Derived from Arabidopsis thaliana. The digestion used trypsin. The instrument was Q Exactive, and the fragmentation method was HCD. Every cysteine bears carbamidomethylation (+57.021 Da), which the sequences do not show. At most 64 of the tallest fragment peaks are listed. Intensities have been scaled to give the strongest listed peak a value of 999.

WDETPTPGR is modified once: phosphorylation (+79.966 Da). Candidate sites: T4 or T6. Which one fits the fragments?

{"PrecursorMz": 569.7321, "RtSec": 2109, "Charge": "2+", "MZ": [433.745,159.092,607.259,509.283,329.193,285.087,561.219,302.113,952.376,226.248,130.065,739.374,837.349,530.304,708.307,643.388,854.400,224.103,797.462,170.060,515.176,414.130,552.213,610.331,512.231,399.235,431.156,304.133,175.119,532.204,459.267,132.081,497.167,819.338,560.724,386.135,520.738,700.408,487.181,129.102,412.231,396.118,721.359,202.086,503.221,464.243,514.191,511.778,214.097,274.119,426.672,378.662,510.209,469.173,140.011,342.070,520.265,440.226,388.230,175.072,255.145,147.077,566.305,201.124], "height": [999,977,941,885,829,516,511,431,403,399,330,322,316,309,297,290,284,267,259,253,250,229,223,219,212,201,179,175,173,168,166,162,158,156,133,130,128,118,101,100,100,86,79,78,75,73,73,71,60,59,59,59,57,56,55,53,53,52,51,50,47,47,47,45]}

There is a fit between y5^2 at 304.133, b4 at 532.204 and y5 at 607.259 and T6, and none between y5^2 at 304.133, b4 at 532.204 and y5 at 607.259 and T4. Site = T6; peptide = WDETPT(+79.97)PGR.

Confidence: 0.99
Fragment annotation: imm W = 159.092 | y1 = 175.119 | y5-98^2 = 255.145 | a2 = 274.119 | b2 = 302.113 | y5^2 = 304.133 | y3 = 329.193 | y4-98 = 412.231 | b3 = 431.156 | y5-98 = 509.283 | y4 = 510.209 | b4-18 = 514.191 | parent-98^2 = 520.738 | b4 = 532.204 | parent-18^2 = 560.724 | parent-17^2 = 561.219 | y5 = 607.259 | y6-98 = 610.331 | y6 = 708.307 | y7-98 = 739.374 | y7-18 = 819.338 | y7 = 837.349 | y8-98 = 854.400 | y8 = 952.376